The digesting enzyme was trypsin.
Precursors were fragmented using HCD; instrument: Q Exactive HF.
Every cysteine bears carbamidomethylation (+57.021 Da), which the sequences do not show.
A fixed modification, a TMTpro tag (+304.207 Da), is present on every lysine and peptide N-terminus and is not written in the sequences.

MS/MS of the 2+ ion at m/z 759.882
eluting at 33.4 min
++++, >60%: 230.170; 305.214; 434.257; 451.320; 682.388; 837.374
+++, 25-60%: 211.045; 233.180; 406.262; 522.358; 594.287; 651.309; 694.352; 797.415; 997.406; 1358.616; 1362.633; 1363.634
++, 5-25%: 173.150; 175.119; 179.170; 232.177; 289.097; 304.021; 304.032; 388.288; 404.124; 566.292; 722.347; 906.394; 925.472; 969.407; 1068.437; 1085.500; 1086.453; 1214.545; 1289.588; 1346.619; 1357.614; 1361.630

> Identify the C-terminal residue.
K, that is, lysine.

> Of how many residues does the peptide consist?
8 residues long.

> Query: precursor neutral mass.
1517.749 Da, found by subtracting 1.00728 from the m/z and multiplying the difference by 2.

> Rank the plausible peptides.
{"ECGADCAK": 0.99}

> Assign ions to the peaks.
289.097 [int. CGA], 305.214 [cleaved tag], 404.124 [int. CGAD], 406.262 [a1], 434.257 [b1], 451.320 [y1], 522.358 [y2], 566.292 [a2], 594.287 [b2], 651.309 [b3], 682.388 [y3], 694.352 [a4], 722.347 [b4], 797.415 [y4], 837.374 [b5], 925.472 [y6], 969.407 [a6], 997.406 [b6], 1068.437 [b7], 1085.500 [y7]

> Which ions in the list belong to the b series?
b1, b2, b3, b4, b5, b6 and b7.

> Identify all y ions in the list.
y1, y2, y3, y4, y6 and y7.